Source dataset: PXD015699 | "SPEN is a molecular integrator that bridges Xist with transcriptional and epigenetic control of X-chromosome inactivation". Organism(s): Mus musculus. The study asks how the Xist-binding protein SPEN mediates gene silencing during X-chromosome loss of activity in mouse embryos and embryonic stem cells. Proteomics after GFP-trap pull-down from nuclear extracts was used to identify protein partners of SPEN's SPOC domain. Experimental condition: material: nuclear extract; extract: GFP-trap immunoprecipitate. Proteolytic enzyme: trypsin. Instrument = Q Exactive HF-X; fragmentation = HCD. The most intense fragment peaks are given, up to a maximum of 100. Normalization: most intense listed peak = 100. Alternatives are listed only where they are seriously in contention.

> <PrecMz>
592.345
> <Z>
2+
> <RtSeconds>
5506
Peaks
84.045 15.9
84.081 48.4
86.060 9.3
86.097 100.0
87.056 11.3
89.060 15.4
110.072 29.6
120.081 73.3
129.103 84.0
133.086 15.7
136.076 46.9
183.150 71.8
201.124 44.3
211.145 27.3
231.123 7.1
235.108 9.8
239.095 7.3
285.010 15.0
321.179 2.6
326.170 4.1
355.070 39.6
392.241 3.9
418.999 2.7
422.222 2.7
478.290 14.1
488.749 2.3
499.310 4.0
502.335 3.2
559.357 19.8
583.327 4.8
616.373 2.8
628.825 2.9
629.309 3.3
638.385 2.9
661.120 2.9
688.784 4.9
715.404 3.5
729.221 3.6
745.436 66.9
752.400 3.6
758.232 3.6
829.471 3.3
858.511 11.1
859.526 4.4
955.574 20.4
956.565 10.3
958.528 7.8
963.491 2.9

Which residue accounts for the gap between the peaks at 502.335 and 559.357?
The distance between the peaks is 57.022, which fits the residue mass of glycine (G), 57.021.

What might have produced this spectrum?
DIPIWGTLIR
ID confidence: 99%

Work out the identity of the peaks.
[(502.335, "y4"), (559.357, "y5"), (745.436, "y6"), (955.574, "y8"), (478.290, "y8++"), (326.170, "b3"), (201.124, "a2"), (86.097, "immonium L/I")]

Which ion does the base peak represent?
At m/z 86.097: immonium L/I, corresponding to the immonium ion of leucine or isoleucine.

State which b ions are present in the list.
b3.

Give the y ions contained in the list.
y4, y5, y6 and y8.